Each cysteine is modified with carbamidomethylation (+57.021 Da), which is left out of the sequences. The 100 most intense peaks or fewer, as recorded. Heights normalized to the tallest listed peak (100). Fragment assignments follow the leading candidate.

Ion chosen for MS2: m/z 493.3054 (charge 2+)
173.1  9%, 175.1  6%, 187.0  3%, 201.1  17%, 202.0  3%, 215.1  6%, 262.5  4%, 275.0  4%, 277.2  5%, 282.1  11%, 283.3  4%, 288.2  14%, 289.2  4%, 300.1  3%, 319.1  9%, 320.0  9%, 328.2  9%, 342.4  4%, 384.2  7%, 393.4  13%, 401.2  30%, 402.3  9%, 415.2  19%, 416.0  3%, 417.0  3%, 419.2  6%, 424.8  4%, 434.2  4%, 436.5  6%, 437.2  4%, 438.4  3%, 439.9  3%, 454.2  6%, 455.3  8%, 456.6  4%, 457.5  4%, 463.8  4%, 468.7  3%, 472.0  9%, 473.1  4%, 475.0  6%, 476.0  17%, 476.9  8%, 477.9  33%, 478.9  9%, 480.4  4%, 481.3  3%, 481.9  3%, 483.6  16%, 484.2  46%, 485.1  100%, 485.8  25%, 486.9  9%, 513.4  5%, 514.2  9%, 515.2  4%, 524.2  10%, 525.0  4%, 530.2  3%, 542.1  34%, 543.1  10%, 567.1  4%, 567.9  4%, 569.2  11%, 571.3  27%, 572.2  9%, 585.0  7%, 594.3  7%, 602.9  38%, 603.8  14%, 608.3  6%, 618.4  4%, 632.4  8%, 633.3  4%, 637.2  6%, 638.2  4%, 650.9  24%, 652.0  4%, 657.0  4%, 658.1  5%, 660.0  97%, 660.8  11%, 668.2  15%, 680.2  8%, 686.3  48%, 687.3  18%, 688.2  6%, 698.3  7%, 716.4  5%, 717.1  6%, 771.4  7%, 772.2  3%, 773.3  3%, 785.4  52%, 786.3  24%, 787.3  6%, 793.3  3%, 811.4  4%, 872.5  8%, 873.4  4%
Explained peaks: a2 = 173.1, y1 = 175.1, b2 = 201.1, b3-H2O = 282.1, y2 = 288.2, b3 = 300.1, y7²⁺ = 393.4, y3 = 401.2, y3 13C = 402.3, b4 = 415.2, b4 13C = 416.0, b5-H2O = 454.2, precursor-H2O²⁺ = 484.2, precursor-NH3²⁺ = 485.1, y4 = 514.2, y4 13C = 515.2, y5 = 571.3, y5 13C = 572.2, y6 = 686.3, y6 13C = 687.3, b7 = 698.3, y7 = 785.4, y7 13C = 786.3, b8 = 811.4, y8 = 872.5, y8 13C = 873.4
Best match: LSVDGLLLR
Match probability: 0.99
Close rivals: none
Formula: C44H80N12O13 | Monoisotopic mass: 984.5968 Da | Mass error: -0.5 ppm | Share of listed intensity explained: 43% | Cleavages seen: 8 of 8 | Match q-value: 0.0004 | Observed mass: 984.596 Da

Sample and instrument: Enzymatic digestion was performed using trypsin. Method used for fragmentation: CID. Low-resolution MS/MS; allow 0.5 m/z on fragment masses.